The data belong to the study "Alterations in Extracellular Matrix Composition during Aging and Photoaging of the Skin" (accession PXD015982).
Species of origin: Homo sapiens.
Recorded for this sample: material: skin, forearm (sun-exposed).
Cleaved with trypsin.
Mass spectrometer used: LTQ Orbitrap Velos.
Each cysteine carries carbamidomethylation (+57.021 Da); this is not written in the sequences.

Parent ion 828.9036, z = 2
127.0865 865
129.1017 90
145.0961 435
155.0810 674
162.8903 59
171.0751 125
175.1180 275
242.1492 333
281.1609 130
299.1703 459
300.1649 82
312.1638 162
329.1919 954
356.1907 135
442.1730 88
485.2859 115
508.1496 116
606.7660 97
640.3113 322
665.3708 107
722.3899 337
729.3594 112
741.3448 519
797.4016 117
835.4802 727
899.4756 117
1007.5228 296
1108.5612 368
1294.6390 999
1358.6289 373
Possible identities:
* GP[Oxidation]KGETGDLGPM[Oxidation]GVPGR: tentative
* GP[Oxidation]KGETGDLGP[Oxidation]MGVPGR: doubtful
Same sequence; the site is what is uncertain.
Fragment matches for the leading candidate:
127.0865 865 unknown
129.1017 90 unknown
145.0961 435 unknown
155.0810 674 unknown
162.8903 59 unknown
171.0751 125 b2
175.1180 275 y1
242.1492 333 unknown
281.1609 130 b3-H2O
299.1703 459 b3
300.1649 82 unknown
312.1638 162 y3-NH3
329.1919 954 y3
356.1907 135 b4
442.1730 88 unknown
485.2859 115 y5
508.1496 116 unknown
606.7660 97 b13-NH3(2+)
640.3113 322 unknown
665.3708 107 y7-CH4SO
722.3899 337 y8-CH4SO
729.3594 112 y7
741.3448 519 unknown
797.4016 117 unknown
835.4802 727 unknown
899.4756 117 y9
1007.5228 296 y11-CH4SO
1108.5612 368 y12-CH4SO
1294.6390 999 y14-CH4SO
1358.6289 373 y14